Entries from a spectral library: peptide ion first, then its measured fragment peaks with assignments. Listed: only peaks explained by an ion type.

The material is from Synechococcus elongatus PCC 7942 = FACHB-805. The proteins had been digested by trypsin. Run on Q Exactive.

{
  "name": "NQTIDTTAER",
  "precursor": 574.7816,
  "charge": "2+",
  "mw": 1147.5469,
  "mz": [101.071, 102.055, 158.092, 175.119, 201.086, 215.114, 226.082, 243.109, 287.135, 326.145, 327.129, 344.156, 375.198, 476.245, 508.752, 577.294, 674.307, 692.320, 805.404, 888.438, 906.451],
  "intensity": [26, 10, 12, 70, 7, 6, 60, 58, 11, 31, 11, 14, 15, 15, 10, 61, 9, 100, 63, 12, 82],
  "annotation": ["imm(Q)", "imm(E)", "y1-NH3", "y1", "int AE", "a2", "b2-NH3", "b2", "y2-NH3", "b3-H2O", "b3-NH3", "b3", "y3", "y4", "y9-H2O^2", "y5", "y6-H2O", "y6", "y7", "y8-H2O", "y8"]
}
P(correct): 99%

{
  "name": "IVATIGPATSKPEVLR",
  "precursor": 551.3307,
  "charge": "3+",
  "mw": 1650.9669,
  "mz": [102.055, 127.087, 141.102, 143.118, 145.097, 155.081, 169.097, 171.076, 171.113, 173.092, 175.119, 185.165, 187.144, 189.087, 197.128, 199.108, 213.160, 215.139, 216.134, 226.118, 227.102, 252.134, 254.150, 268.165, 270.145, 272.160, 284.196, 326.170, 327.165, 343.197, 367.234, 387.271, 465.275, 485.271, 500.793, 540.314, 549.319, 568.823, 577.830, 596.339, 613.366, 634.371, 684.895, 720.413, 741.461, 828.493, 929.540, 1000.577, 1097.630, 1154.652, 1267.727],
  "intensity": [3, 15, 13, 7, 7, 21, 9, 5, 14, 14, 25, 100, 12, 3, 4, 5, 42, 5, 5, 10, 4, 4, 8, 11, 6, 7, 5, 4, 5, 3, 6, 7, 6, 3, 4, 6, 28, 6, 55, 3, 50, 10, 5, 6, 10, 22, 22, 13, 24, 27, 3],
  "annotation": ["imm(E)", "int GP-CO", "int PA-CO", "int VA-CO", "int AT-CO", "int GP", "int PA", "int TS-H2O", "int VA", "int AT", "y1", "a2", "int TI-CO", "int TS", "int TI-H2O", "int PE-CO", "b2", "int TI", "int SK", "int GPA", "int PE", "int PAT-H2O", "int VAT-H2O", "int IGP", "int PAT", "int VAT", "b3", "int PEV", "int GPAT", "int ATIG", "b4-H2O", "y3", "y8^2", "int PATSK", "y9^2", "y10-H2O^2", "y10^2", "y11-H2O^2", "y11^2", "y5-NH3", "y5", "y12^2", "y13^2", "y14^2", "y6", "y7", "y8", "y9", "y10", "y11", "y12"]
}
P(correct): 99%

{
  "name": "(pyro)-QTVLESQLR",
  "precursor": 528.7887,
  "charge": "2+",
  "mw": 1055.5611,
  "mz": [101.071, 102.055, 112.087, 158.092, 175.119, 185.092, 185.165, 195.076, 198.087, 213.159, 215.139, 216.098, 242.150, 243.134, 271.176, 284.160, 288.203, 294.144, 312.155, 330.165, 397.243, 399.234, 416.262, 425.239, 486.266, 503.293, 614.325, 632.335, 745.419],
  "intensity": [7, 5, 3, 8, 40, 5, 14, 5, 3, 4, 27, 10, 6, 25, 11, 8, 10, 25, 11, 3, 5, 5, 7, 3, 6, 99, 21, 100, 48],
  "annotation": ["imm(Q)", "imm(E)", "imm(R-NH3)", "y1-NH3", "y1", "a2", "int VL-CO", "b2-H2O", "int SQ-H2O", "int VL", "int LE-CO", "int SQ", "int QL", "int LE", "y2-NH3", "a3", "y2", "b3-H2O", "b3", "int LES", "a4", "y3-NH3", "y3", "b4", "y4-NH3", "y4", "y5-H2O", "y5", "y6"]
}
P(correct): 99%

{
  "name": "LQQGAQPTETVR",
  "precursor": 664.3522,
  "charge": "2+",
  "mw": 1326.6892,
  "mz": [101.071, 112.087, 129.066, 158.092, 171.112, 175.119, 181.097, 186.087, 199.108, 200.103, 214.155, 225.123, 242.150, 257.124, 274.187, 310.139, 328.149, 351.692, 352.197, 353.181, 370.208, 375.235, 385.183, 429.197, 498.266, 504.277, 534.775, 598.804, 605.324, 684.367, 685.349, 702.377, 812.422, 813.411, 830.435, 901.472, 958.494, 1068.541, 1069.529, 1086.552, 1197.586],
  "intensity": [29, 2, 9, 5, 4, 31, 4, 8, 5, 5, 6, 26, 49, 26, 4, 3, 3, 3, 4, 5, 10, 15, 7, 3, 3, 6, 16, 9, 3, 4, 7, 100, 4, 12, 21, 18, 60, 8, 22, 59, 9],
  "annotation": ["imm(Q)", "imm(R-NH3)", "int GA", "y1-NH3", "int PT-CO", "y1", "int PT-H2O", "int QG", "int PT", "int AQ", "a2", "b2-NH3", "b2", "int QQ", "y2", "int PTE-H2O", "int PTE", "y6^2", "b3-H2O", "b3-NH3", "b3", "y3", "int QQGA", "int PTET", "b5", "y4", "y10-H2O^2", "y11-H2O^2", "y5", "y6-H2O", "y6-NH3", "y6", "y7-H2O", "y7-NH3", "y7", "y8", "y9", "y10-H2O", "y10-NH3", "y10", "y11-NH3"]
}
P(correct): 99%

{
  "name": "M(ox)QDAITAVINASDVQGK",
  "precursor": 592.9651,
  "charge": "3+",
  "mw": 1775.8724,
  "mz": [101.071, 129.102, 130.086, 143.118, 147.113, 158.092, 171.113, 173.092, 186.087, 186.124, 187.108, 200.139, 204.134, 215.102, 228.134, 244.093, 256.093, 259.074, 272.160, 274.103, 276.101, 299.171, 302.134, 314.182, 315.129, 315.166, 332.192, 343.161, 373.171, 388.146, 391.128, 398.166, 428.213, 431.260, 462.165, 546.288, 547.253, 575.249, 633.320, 658.286, 676.298, 683.332, 686.351, 704.356, 729.321, 747.333, 800.390, 801.375, 818.399, 828.388, 829.369, 846.403, 914.454, 931.485],
  "intensity": [29, 37, 15, 12, 14, 38, 12, 11, 60, 14, 19, 8, 76, 11, 57, 8, 18, 8, 9, 21, 51, 12, 12, 44, 13, 88, 79, 8, 10, 30, 55, 11, 9, 46, 100, 31, 18, 37, 82, 57, 19, 12, 10, 60, 35, 53, 8, 30, 96, 9, 14, 19, 12, 26],
  "annotation": ["imm(Q)", "y1-H2O", "y1-NH3", "int AV-CO", "y1", "int NA-CO", "int AV", "int TA", "int NA", "y2-H2O", "y2-NH3", "int IN-CO", "y2", "int DV", "int IN", "int QD", "int ASD-H2O", "b2-NH3", "int TAV", "int ASD", "b2", "int INA", "int SDV", "y3-H2O", "int QDA", "y3-NH3", "y3", "int DVQ", "int ASDV", "int NASD", "b3", "b4-CH4SO", "int QDAI", "y4", "b4", "y5", "a5", "b5", "y6", "b6-H2O", "b6", "b7-CH4SO", "y7-H2O", "y7", "b7-H2O", "b7", "y8-H2O", "y8-NH3", "y8", "b8-H2O", "b8-NH3", "b8", "y9-NH3", "y9"]
}
P(correct): 99%

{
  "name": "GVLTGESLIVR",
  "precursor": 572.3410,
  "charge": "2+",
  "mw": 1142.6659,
  "mz": [102.055, 112.087, 129.102, 157.097, 158.092, 175.119, 257.161, 270.181, 274.187, 353.217, 370.244, 371.229, 387.272, 587.387, 716.429, 773.451, 874.498, 987.583],
  "intensity": [15, 6, 100, 40, 12, 45, 9, 11, 7, 9, 6, 9, 9, 32, 10, 69, 68, 22],
  "annotation": ["imm(E)", "imm(R-NH3)", "a2", "b2", "y1-NH3", "y1", "y2-NH3", "b3", "y2", "b4-H2O", "y3-NH3", "b4", "y3", "y5", "y6", "y7", "y8", "y9"]
}
P(correct): 99%